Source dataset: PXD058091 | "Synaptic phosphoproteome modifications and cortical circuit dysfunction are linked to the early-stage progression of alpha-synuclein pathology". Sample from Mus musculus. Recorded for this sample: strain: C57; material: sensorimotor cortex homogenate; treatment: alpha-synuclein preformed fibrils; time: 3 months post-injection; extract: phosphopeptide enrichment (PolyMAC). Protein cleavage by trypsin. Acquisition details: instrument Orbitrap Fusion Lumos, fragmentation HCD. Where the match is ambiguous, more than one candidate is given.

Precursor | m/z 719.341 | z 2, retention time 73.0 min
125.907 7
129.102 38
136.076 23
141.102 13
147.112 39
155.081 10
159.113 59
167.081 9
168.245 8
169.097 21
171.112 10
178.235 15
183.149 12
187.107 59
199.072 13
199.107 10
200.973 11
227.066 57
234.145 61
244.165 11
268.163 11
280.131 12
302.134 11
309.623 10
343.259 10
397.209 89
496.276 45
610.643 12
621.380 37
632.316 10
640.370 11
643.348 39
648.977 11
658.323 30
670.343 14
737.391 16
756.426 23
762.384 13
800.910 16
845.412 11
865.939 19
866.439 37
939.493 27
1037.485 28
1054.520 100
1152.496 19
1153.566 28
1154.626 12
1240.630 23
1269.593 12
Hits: {"VSVDS(ph)NLFVYSK": "99%"}
PTMs: phosphorylation on S5
Chemical formula: C62H97N14O23P
Matched intensity: 60%
Backbone bonds with an ion: 9 of 11
Source protein: DmX-like protein 2 (Dmxl2, Q8BPN8)
Measured neutral mass: 1436.667 Da
Matched peaks:
129.102	y1-H2O
136.076	immonium Y
147.112	y1
159.113	a2
169.097	b2-H2O
187.107	b2
234.145	y2
268.163	b3-H2O
302.134	internal SVD
397.209	y3
496.276	y4
643.348	y5
670.343	prec-H3PO4²⁺
756.426	y6
939.493	y8-H3PO4
1037.485	y8
1054.520	y9-H3PO4
1152.496	y9
1240.630	y11-H3PO4